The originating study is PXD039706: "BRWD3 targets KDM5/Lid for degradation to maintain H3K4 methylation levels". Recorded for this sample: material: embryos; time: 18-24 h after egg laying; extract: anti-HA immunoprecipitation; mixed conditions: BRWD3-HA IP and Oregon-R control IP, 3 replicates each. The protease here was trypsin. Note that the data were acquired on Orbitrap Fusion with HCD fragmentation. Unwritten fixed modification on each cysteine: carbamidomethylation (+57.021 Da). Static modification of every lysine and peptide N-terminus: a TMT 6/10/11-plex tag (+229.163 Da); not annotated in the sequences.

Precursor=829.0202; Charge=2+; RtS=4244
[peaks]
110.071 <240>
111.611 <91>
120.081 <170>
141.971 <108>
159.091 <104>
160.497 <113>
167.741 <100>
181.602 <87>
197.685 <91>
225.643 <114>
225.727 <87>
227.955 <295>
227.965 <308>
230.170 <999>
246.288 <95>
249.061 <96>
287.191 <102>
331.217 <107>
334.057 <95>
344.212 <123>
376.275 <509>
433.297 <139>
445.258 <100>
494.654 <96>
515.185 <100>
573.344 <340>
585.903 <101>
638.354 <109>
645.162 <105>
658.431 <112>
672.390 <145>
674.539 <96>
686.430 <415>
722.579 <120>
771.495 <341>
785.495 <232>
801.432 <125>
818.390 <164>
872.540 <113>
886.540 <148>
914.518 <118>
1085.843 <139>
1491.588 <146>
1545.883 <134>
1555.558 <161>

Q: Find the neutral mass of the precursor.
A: By the relation M = (m/z − 1.00728) × 2, M is 1656.026 Da.

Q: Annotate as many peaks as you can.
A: 230.170 (intact tag); 331.217 (b1); 376.275 (y1); 573.344 (b3); 658.431 (a4); 686.430 (b4); 771.495 (y5); 785.495 (b5); 872.540 (y6); 886.540 (b6)

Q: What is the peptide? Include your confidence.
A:
1. TLELVTPNAIK: 0.99

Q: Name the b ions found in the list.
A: b1, b3, b4, b5 and b6.